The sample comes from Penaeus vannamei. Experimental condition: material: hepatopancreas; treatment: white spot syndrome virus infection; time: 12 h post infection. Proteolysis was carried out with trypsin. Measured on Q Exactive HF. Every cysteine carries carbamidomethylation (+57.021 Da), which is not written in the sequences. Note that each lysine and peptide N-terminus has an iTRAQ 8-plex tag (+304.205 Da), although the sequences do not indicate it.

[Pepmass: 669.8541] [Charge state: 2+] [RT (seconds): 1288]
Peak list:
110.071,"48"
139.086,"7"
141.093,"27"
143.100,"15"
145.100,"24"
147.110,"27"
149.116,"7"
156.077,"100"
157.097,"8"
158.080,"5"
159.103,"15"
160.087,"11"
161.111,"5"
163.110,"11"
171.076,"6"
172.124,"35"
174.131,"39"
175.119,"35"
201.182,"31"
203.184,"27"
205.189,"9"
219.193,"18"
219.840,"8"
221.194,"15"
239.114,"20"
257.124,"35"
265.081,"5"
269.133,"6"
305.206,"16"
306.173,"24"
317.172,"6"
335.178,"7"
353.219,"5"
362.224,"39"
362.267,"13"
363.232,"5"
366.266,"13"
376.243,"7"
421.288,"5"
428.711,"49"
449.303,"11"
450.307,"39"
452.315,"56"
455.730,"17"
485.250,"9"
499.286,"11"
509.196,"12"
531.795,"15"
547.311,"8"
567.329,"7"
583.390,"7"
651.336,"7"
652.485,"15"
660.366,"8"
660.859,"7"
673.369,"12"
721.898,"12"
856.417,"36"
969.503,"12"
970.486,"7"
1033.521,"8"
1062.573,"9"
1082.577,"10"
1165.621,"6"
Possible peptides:
  GHGGAGDILTH (almost certain, 99%)
Modifications: only the fixed ones | Elemental formula: C50[13C]7H91N18[15N]O18 | Calculated monoisotopic mass: 1337.6995 Da | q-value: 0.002 | Peptide ends: one end was not made by the enzyme | Order taken from the database: G1-H2, G3-D7
Marked peaks: 110.071 -> imm. H, 156.077 -> y1, 239.114 -> y2-H2O, 257.124 -> y2, 428.711 -> b7++, 485.250 -> b8++, 499.286 -> b2, 660.859 -> parent-H2O++, 856.417 -> b7, 969.503 -> b8, 1082.577 -> b9, 1165.621 -> b10-H2O